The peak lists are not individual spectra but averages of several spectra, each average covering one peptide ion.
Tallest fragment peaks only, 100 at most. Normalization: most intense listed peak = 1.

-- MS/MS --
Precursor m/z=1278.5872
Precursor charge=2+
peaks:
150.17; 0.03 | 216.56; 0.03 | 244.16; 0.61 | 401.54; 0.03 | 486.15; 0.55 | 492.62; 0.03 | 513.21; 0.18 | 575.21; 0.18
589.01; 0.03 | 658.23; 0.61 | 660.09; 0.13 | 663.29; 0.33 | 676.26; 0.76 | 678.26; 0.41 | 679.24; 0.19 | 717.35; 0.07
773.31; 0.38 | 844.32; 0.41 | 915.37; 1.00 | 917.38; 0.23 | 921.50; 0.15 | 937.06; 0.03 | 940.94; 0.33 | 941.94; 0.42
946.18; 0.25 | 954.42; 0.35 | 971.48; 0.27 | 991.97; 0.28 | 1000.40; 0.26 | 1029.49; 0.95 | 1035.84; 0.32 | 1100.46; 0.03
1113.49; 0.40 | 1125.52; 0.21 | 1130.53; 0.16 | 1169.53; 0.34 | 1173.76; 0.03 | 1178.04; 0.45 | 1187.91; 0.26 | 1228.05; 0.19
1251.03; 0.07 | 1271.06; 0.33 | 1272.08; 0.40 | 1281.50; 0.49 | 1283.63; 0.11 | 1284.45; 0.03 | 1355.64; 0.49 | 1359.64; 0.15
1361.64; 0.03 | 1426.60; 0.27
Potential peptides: {"MADADATPAAGGATPGATPSGAWDATPK": "90%"}
Modified residues: none | Calculated mass: 2555.1598 Da | Explained intensity: 53% | Cleavages seen: 11 of 27 | Order not shown by the fragments: M1-A6, G11-A13, P15-A17, P19-A22, W23-T26, P27-K28
Assignments: 244.16 [y2] | 486.15 [b5-H2O] | 575.21 [b6] | 658.23 [b7-H2O] | 676.26 [b7] | 717.35 [y6] | 773.31 [b8] | 844.32 [b9] | 915.37 [b10] | 940.94 [y21++] | 954.42 [b11-H2O] | 1029.49 [y10] | 1100.46 [b13] | 1113.49 [y11-NH3] | 1130.53 [y11] | 1355.64 [y14] | 1426.60 [b17]

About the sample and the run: The specimen is from Zea mays. Dissociation method: CID.